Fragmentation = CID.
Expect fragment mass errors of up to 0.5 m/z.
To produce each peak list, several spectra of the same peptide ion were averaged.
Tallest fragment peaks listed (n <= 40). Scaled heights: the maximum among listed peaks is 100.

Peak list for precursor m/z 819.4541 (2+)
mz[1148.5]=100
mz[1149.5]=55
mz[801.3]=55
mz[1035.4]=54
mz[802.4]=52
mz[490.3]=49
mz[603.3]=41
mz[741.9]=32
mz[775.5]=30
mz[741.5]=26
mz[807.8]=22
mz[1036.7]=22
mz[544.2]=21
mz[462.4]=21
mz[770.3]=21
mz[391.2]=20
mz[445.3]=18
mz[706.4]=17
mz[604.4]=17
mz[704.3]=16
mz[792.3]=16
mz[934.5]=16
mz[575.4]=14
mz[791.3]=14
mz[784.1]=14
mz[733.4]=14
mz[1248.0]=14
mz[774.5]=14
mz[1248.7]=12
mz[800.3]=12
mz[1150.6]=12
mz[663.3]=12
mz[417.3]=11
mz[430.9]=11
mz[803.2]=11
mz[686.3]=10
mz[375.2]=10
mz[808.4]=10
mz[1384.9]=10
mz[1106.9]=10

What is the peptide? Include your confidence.
VGPHVITDPAYLVTR (prob. 0.99)

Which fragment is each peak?
1148.5 -> y10 | 1149.5 -> y10 M+1 | 801.3 -> b8-H2O | 1035.4 -> y9 | 490.3 -> b5 | 603.3 -> b6 | 741.9 -> y13(2+) | 391.2 -> b4 | 604.4 -> b6 M+1 | 704.3 -> b7 | 934.5 -> y8 | 686.3 -> b7-H2O | 375.2 -> y3 | 1384.9 -> y12

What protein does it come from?
U3 small nucleolar ribonucleoprotein protein imp3 (imp3, O13835), residues 138 to 152.

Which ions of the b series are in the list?
b4, b5, b6 and b7.

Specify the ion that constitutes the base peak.
m/z 1148.5 = y10; the last 10 residues (ITDPAYLVTR), charge 1+.

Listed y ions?
y3, y8, y9, y10, y12 and y13.